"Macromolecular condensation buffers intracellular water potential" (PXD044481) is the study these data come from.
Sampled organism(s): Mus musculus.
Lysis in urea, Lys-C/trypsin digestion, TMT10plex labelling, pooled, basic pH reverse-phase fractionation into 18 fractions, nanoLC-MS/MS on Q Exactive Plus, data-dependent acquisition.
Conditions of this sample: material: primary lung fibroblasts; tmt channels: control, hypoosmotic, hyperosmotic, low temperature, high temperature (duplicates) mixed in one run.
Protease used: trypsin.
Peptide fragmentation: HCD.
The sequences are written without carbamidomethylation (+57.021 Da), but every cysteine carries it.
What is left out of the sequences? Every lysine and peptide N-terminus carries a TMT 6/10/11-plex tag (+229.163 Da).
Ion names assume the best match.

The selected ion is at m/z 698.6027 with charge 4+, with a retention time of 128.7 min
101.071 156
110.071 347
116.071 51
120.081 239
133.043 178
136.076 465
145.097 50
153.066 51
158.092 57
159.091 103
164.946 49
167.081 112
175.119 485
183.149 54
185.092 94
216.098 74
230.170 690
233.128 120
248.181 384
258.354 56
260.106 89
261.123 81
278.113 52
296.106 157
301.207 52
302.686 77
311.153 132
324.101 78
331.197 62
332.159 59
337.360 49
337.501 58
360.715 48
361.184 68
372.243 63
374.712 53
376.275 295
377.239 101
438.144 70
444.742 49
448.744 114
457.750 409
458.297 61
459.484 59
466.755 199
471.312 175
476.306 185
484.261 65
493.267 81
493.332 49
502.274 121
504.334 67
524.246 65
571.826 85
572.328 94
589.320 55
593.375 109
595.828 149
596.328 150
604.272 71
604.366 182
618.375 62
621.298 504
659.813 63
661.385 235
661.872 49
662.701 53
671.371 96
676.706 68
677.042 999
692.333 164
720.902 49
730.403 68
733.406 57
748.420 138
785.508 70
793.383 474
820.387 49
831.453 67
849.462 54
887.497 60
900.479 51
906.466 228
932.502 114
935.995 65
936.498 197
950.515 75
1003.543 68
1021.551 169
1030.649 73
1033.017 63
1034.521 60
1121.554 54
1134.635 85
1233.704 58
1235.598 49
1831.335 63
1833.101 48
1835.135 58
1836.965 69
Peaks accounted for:
- immonium Q, 101.071
- immonium F, 120.081
- immonium C(cam), 133.043
- immonium Y, 136.076
- y1-17, 158.092
- y1, 175.119
- intact tag, 230.170
- y5(2+), 311.153
- int. APY, 332.159
- y3, 361.184
- b1, 377.239
- int. CYN, 438.144
- b2-18, 458.297
- b2, 476.306
- y4, 524.246
- y5-17, 604.272
- b3, 604.366
- y5, 621.298
- b4, 661.385
- y6, 692.333
- b5-18, 730.403
- b5, 748.420
- y7, 793.383
- y14-18(2+), 820.387
- b6-18, 831.453
- b6, 849.462
- y8, 906.466
- b7-18, 932.502
- b7, 950.515
- b8-18, 1003.543
- b8, 1021.551
- y9, 1034.521
- y10, 1121.554
- b9, 1134.635
- b10, 1233.704
- y11, 1235.598
Sequence: FVQGSTTALVCYNSQITAPYADR
Probability correct: 0.99
Mods: only the fixed ones | Calculated mass: 2790.3850 Da | Matched intensity: 46% | Cleavages seen: 20 of 22 | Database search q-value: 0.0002 | Observed mass: 2790.382 Da | Residues whose order the peaks leave open: C11-Y12, A21-D22